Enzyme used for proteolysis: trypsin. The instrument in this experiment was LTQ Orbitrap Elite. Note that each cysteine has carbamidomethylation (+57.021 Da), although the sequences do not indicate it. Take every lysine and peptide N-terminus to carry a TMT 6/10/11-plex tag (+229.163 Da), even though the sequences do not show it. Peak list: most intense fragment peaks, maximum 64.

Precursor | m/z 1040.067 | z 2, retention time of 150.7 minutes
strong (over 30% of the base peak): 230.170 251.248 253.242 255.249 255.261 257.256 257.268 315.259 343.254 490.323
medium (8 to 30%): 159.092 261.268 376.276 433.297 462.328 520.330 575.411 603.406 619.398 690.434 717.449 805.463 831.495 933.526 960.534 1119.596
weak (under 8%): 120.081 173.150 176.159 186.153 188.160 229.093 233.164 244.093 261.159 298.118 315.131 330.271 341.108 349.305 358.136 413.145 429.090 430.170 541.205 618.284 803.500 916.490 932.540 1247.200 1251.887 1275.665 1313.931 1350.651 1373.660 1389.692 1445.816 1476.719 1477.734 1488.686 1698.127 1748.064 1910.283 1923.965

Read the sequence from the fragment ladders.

With a charge of 2+, the precursor at m/z 1040.067 amounts to 2078.119 Da as a neutral molecule.

With water plus a proton (19.018) as the starting point, the y ladder from the C-terminus reads:
y1 376.276: +357.258 = K(+229.16)
y2 433.297: +57.021 = G
y3 520.330: +87.033 = S
y4 619.398: +99.068 = V
y5 690.434: +71.036 = A
y6 805.463: +115.029 = D
y7 933.526: +128.063 = Q
y8 1119.596: +186.070 = W
y? 1476.719: +357.123 = a gap of unknown composition
Gap between the last y ion and the whole peptide (MH+): 602.41 = a gap of unknown composition

b series, read from the N-terminus, starting from a proton (1.007):
b1 343.254: +342.247 = L/I with the terminal +229.16
b2 490.323: +147.069 = F
b3 603.406: +113.083 = L/I
b4 717.449: +114.043 = N
b5 831.495: +114.046 = N
b6 960.534: +129.039 = E
b? 1389.692: +429.158 = a gap of unknown composition

Matched peptide: LFINNEWQDAVSGK. Calculated mass: 2078.120 Da. The mass differences alone cannot distinguish L from I.

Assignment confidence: 0.99
Peak assignments: 120.08: imm(F), 159.09: imm(W), 230.17: whole tag, 315.13: internal QDA, 315.26: a1, 343.25: b1, 358.14: internal NNE, 376.28: y1, 430.17: internal NEW, 433.30: y2, 462.33: a2, 490.32: b2, 520.33: y3, 575.41: a3, 603.41: b3, 619.40: y4, 690.43: y5, 717.45: b4, 803.50: a5, 805.46: y6, 831.50: b5, 916.49: y7-NH3, 932.54: a6, 933.53: y7, 960.53: b6, 1119.60: y8, 1389.69: b9, 1476.72: y11, 1477.73: y11 isotope